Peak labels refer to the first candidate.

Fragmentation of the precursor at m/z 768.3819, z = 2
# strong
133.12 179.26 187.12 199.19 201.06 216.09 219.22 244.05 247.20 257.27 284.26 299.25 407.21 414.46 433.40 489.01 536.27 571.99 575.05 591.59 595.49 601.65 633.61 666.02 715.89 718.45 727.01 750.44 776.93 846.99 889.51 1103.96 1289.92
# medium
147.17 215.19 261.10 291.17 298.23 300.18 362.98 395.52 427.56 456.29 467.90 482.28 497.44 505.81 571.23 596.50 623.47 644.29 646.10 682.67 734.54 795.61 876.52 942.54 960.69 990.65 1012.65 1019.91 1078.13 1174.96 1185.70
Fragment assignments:
ion	m/z
y5	595.49
y7	889.51
y8	990.65
y9	1103.96
y10	1174.96
y11	1289.92
b2	247.20
b4	433.40
a2	219.22
First choice: FVDALTYMGYTVR
Certainty: probable, 90%
Modified residues: none
Calculated monoisotopic mass: 1534.7490 Da
Precursor error: +0.2 ppm
Matched intensity: 16%
Bonds covered: 6 of 12
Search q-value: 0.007
Protein's organism: Deinococcus radiodurans
Order not shown by the fragments: F1-V2, Y7-M8, G9-R13

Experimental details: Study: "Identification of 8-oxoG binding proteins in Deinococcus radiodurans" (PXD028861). Sample species: Deinococcus radiodurans R1 = ATCC 13939 = DSM 20539. The sample: strain: R1 (ATCC 13939); material: whole-cell lysate; genotype: wild type; treatment: 8-oxoG-modified RNA bait; medium: TGY; time: harvested at OD600 0.8; extract: RNA affinity pull-down eluate. Proteins were subjected to digestion with trypsin. Acquired with HCD fragmentation. Fragment masses are of low resolution, good to about 0.5 m/z.